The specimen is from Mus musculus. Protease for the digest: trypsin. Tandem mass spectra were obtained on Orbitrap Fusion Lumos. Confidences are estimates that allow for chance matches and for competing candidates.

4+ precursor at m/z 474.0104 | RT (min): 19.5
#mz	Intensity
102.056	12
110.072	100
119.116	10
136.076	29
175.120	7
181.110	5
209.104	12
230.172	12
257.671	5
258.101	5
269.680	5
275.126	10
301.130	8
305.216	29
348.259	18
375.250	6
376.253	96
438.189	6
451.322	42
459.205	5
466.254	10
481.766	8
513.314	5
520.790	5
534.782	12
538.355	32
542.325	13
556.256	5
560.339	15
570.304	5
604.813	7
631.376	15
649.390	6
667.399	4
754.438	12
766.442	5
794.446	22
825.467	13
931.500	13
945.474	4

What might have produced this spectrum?
(+304.21)-APSAYHHASESK(+304.21)
Confidence: 0.99

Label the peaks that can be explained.
102.056: E immonium
110.072: H immonium
136.076: Y immonium
181.110: int. HA-CO
209.104: int. HA
269.680: y2++
275.126: int. HH
301.130: int. YH
305.216: cleaved tag
348.259: a1
376.253: b1
438.189: int. YHH
451.322: y1
466.254: b6++
481.766: y6++
534.782: b7++
538.355: y2
542.325: b3-H2O
556.256: int. PSAYH
560.339: b3
570.304: b8++
604.813: b9-H2O++
631.376: b4
649.390: y3-H2O
667.399: y3
766.442: a5
794.446: b5
825.467: y5
931.500: b6